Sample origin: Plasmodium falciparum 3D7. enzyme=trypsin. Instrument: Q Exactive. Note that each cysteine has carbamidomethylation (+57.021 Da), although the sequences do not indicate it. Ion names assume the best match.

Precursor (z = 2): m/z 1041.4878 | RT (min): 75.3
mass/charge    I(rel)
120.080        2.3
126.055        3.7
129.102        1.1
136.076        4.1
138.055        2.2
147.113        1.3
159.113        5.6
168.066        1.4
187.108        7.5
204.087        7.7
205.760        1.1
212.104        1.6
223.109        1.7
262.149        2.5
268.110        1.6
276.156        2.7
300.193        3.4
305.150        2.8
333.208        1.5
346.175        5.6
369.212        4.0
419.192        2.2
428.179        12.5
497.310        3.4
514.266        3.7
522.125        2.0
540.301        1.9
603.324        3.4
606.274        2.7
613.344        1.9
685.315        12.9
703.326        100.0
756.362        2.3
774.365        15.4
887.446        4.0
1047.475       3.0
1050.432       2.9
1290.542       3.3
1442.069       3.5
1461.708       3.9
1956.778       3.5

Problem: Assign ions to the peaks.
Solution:
129.102 → y1-H2O
136.076 → imm Y
147.113 → y1
159.113 → a2
187.108 → b2
212.104 → internal PGG
276.156 → y2
300.193 → b3
369.212 → b4-H2O
428.179 → internal PGGTD
606.274 → y6
685.315 → y7-H2O
703.326 → y7
774.365 → y8
887.446 → y9
1047.475 → y10

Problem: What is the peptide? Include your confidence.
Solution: {"SVLSYLEDQCLAPGGTDEK": "near certain, 99%"}

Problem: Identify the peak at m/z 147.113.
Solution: The peak at m/z 147.113 is assigned to y1, which represents the last residue (K), charge 1+.